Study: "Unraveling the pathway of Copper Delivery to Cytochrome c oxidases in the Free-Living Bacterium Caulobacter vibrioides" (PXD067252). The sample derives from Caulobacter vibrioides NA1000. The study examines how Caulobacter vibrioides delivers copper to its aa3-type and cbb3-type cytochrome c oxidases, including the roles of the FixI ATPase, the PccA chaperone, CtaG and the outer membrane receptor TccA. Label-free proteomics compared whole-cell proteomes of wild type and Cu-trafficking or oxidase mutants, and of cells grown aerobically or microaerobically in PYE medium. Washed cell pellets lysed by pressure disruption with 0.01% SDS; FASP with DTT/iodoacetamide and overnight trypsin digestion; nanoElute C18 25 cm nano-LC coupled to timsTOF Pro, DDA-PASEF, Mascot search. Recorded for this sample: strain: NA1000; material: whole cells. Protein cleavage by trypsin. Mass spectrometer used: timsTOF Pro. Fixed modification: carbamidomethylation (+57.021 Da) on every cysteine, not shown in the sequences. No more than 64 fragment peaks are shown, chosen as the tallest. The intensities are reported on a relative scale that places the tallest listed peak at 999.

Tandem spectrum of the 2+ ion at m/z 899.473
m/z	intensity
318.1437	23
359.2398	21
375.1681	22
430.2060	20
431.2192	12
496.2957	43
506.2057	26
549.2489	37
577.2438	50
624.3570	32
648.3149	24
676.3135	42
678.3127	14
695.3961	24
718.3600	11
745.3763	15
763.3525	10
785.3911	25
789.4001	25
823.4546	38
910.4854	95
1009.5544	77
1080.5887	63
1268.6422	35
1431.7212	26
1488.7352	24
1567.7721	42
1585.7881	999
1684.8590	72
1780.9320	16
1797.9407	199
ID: IVPGYGMAVSQAQHALR, 0.99
PTMs: none
Theoretical neutral mass: 1796.9356 Da
Explained intensity: 90%
Cleavages seen: 13 of 16
Protein's organism: Caulobacter vibrioides
Precursor neutral mass: 1796.931 Da
Peptide ends: one end was not made by the enzyme
Labelled peaks: 318.14 internal-PGY, 359.24 y3, 375.17 internal-PGYG, 496.30 y4, 506.21 internal-PGYGM, 577.24 internal-PGYGMA, 624.36 y5, 695.40 y6, 718.36 b7, 789.40 b8, 823.45 y7, 910.49 y8, 1009.55 y9, 1080.59 y10, 1268.64 y12, 1431.72 y13, 1488.74 y14, 1567.77 y15-H2O, 1585.79 y15, 1684.86 y16, 1797.94 p